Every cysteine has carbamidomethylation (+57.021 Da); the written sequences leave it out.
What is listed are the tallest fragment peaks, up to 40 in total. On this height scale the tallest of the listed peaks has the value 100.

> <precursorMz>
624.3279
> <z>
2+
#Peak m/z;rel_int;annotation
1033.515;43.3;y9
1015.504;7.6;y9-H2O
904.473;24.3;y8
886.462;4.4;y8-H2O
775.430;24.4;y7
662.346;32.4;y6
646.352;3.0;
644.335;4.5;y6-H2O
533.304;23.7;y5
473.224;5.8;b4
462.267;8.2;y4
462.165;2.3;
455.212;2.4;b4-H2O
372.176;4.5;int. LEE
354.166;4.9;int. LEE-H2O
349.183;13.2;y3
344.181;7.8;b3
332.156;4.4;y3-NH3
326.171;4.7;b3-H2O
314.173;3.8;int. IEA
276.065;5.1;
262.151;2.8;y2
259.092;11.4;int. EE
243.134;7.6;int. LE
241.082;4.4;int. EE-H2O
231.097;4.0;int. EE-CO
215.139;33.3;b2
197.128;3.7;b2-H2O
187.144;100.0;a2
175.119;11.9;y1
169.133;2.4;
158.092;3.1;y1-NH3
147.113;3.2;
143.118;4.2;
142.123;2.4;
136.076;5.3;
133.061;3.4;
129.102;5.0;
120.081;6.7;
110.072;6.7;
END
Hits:
1) TLEEIEAISSR - 0.99
Precursor mass error: +0.6 ppm
Bond coverage: 9 of 10
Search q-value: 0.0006
Order taken from the database: T1-L2

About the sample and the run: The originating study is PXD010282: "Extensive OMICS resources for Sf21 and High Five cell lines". Species listed for the study: Spodoptera frugiperda and Trichoplusia ni. Sample details: strain: Sf21; material: cells; extract: tryptic peptides, high pH reversed-phase prefractionated; method: MaxQuant Andromeda peak list, HCD FTMS. The digestion used trypsin. Fragment peaks have been charge-reduced to 1+ wherever their charge could be determined.